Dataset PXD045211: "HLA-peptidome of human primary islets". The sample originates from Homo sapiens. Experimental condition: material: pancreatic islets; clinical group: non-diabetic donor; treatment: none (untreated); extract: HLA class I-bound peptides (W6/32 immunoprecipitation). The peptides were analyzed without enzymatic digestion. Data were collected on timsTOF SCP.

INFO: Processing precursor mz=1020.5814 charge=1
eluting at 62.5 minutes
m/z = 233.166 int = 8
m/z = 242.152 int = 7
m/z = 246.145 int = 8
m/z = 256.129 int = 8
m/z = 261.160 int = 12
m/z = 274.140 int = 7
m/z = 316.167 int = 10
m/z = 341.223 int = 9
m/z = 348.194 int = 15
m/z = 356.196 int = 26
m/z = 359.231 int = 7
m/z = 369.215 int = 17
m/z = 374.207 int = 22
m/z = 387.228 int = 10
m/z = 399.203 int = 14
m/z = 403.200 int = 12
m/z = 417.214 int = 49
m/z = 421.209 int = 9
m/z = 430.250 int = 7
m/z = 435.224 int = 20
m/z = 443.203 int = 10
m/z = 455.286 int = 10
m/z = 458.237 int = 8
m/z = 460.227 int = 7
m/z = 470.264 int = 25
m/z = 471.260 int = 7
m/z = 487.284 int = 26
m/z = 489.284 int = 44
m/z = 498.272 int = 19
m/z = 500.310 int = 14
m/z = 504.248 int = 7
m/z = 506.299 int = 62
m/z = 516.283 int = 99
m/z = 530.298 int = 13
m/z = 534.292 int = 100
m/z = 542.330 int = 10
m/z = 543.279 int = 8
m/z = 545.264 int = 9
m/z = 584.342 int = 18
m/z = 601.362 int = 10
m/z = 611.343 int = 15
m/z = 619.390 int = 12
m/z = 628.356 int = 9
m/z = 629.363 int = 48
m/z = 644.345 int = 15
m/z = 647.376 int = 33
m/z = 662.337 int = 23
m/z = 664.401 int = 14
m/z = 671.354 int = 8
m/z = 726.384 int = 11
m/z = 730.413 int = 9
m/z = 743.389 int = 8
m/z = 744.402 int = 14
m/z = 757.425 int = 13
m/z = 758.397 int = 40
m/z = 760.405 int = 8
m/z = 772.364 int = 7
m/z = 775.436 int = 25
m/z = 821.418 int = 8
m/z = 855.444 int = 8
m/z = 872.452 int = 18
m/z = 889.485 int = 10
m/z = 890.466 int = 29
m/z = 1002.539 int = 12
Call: FLSSVIQNL
ID confidence: almost certain
PTMs: none
Source protein: 26S proteasome non-ATPase regulatory subunit 1 (PSMD1, Q99460)
Residues: 260-268
Measured neutral mass: 1019.574 Da
Residues the ladder does not order: F1-L2
Explained peaks:
  246.145 y2+
  374.207 y3+
  487.284 y4+
  261.160 b2+
  348.194 b3+
  435.224 b4+
  534.292 b5+
  647.376 b6+
  775.436 b7+
  889.485 b8+
  356.196 y3-H2O+
  470.264 y4-NH3+
  743.389 y7-NH3+
  417.214 b4-H2O+
  516.283 b5-H2O+
  629.363 b6-H2O+
  757.425 b7-H2O+
  872.452 b8-NH3+
  233.166 a2+
  506.299 a5+
  619.390 a6+
  242.152 IQ internal
  256.129 SSV-H2O internal
  274.140 SSV internal
  341.223 VIQ internal
  387.228 LSSV internal
  471.260 y4-NH3+ isotope